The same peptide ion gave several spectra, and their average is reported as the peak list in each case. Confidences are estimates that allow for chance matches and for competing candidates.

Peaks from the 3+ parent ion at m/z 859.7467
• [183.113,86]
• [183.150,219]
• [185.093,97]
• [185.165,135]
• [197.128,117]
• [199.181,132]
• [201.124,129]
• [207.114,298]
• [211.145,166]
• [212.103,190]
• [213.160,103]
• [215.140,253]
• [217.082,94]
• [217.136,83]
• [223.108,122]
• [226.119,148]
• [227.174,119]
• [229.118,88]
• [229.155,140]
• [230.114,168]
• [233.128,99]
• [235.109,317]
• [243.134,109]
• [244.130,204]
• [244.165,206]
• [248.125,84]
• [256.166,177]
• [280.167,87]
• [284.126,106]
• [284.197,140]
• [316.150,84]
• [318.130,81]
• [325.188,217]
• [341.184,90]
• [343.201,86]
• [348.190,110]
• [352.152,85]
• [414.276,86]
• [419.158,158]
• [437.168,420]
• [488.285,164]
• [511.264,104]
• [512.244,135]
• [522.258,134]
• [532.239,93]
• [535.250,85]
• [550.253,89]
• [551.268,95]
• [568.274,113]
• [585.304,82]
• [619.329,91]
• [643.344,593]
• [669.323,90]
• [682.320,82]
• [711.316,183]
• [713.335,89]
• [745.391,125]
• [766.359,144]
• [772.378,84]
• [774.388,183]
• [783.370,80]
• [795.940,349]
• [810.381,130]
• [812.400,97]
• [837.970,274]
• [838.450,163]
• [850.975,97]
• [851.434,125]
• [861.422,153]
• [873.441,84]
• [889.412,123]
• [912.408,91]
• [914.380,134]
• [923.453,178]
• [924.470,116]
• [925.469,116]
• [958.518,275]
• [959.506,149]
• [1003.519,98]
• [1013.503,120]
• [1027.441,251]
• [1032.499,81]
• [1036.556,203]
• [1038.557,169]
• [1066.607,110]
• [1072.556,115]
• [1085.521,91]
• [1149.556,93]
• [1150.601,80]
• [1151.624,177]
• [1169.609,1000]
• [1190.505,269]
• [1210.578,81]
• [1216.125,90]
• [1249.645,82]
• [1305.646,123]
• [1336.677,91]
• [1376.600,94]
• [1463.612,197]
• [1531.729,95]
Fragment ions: y3 = 348.190 | y4 = 511.264 | y5 = 568.274 | y6 = 669.323 | y8 = 912.408 | y9 = 1027.441 | y10 = 1190.505 | y11 = 1376.600 | y12 = 1463.612 | b7 = 774.388 | y2-NH3 = 244.130 | y5-H2O = 550.253
Best match: ALNDNFVKLVSWYDNETGYSNK, 90%
PTMs: none
Monoisotopic mass: 2576.2183 Da
Intensity explained: 12%
Protein: Glyceraldehyde-3-phosphate dehydrogenase A (gapA, P0A9B2)
Residues: 300-321
Residues the ladder does not order: A1-V7, K8-V10, N15-E16, S20-K22

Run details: The origin of the sample is Escherichia coli. Fragmentation used: HCD.